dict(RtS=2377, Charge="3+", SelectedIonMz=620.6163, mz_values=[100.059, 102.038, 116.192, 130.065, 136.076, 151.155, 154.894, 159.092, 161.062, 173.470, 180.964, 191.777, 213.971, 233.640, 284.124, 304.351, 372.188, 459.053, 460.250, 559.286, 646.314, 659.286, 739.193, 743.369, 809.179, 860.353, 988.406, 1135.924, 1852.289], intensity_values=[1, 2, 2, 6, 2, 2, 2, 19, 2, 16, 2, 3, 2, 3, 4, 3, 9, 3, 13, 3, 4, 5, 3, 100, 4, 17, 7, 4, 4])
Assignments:
mz,ion
136.08,imm. Y
159.09,imm. W
284.12,internal PGE
372.19,y7 2+
460.25,y4
646.31,y6
659.29,b6
743.37,y7
860.35,b8
Candidate: GSHVDYSNWAPGEPTSR - 0.90
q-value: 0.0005
Source protein: Low affinity immunoglobulin epsilon Fc receptor (FCER2, P06734)
Residues: 237-253
Taxon: Homo sapiens
Precursor neutral mass: 1858.827 Da
Stretches of unproven order: G1-Y6, S7-N8, W9-A10, G12-E13, P14-R17

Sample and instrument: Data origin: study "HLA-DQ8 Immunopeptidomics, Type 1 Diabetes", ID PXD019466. Sample: Homo sapiens. The sample: material: B lymphoblastoid cells (EBV-transformed), HLA-DQ8 immunopurified peptides; extract: anti-HLA-DQ immunoaffinity, acid elution. Which protease was used? None; the peptides were measured undigested. The measurements were made on Orbitrap Fusion.